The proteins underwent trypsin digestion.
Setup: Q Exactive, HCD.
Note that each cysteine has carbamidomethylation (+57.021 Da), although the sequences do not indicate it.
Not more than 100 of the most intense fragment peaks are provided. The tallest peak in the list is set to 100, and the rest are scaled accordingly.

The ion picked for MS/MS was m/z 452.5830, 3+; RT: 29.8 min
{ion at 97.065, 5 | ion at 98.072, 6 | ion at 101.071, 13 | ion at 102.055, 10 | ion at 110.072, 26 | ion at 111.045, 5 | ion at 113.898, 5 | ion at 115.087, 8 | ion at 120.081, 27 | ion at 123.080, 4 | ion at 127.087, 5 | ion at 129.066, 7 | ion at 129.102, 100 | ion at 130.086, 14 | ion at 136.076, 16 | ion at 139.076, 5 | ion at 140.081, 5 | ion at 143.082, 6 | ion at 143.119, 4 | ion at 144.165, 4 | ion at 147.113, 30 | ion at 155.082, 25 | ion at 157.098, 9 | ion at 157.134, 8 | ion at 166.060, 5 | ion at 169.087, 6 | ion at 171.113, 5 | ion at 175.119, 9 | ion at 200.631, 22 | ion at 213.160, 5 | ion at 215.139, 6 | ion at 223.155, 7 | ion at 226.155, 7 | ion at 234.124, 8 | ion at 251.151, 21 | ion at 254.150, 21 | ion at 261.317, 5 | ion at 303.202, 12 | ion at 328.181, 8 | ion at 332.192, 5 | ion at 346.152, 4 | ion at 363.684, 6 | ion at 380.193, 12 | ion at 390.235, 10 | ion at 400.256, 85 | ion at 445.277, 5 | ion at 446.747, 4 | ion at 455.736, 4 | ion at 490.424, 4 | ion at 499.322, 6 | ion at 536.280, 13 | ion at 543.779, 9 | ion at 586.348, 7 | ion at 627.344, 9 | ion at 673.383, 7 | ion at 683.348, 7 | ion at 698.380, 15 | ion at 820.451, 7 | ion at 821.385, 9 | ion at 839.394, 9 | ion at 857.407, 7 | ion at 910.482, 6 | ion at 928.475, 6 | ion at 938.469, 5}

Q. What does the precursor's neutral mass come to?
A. Result 1354.727 Da; calc: (m/z − 1.00728) × 3.

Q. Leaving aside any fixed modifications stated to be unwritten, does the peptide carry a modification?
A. No, there is none to report.

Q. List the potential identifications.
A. GVLHEFSSVPGVK - very strong

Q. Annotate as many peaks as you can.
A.
| m/z | ion |
|---|---|
| 102.055 | imm E |
| 110.072 | imm H |
| 120.081 | imm F |
| 127.087 | PG-CO internal |
| 129.102 | a2 |
| 130.086 | y1-NH3 |
| 147.113 | y1 |
| 155.082 | PG internal |
| 157.098 | b2 |
| 200.631 | y4²⁺ |
| 213.160 | VL internal |
| 223.155 | LH-CO internal |
| 251.151 | LH internal |
| 254.150 | VPG internal |
| 303.202 | y3 |
| 380.193 | LHE internal |
| 400.256 | y4 |
| 499.322 | y5 |
| 536.280 | b5 |
| 543.779 | y10²⁺ |
| 586.348 | y6 |
| 673.383 | y7 |
| 683.348 | b6 |
| 820.451 | y8 |
| 839.394 | b8-H2O |
| 857.407 | b8 |
| 938.469 | b9-H2O |

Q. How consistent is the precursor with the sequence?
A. That is an error of +2.0 ppm, since the calculated m/z is 452.5821.

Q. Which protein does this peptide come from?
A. DNA-directed RNA polymerase subunit alpha (rpoA, B0MGW4, Anaerostipes caccae), residues 60 to 72.

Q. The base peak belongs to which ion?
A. The annotation at m/z 129.102 is a2, which stands for the first 2 residues (GV), charge 1+, minus CO.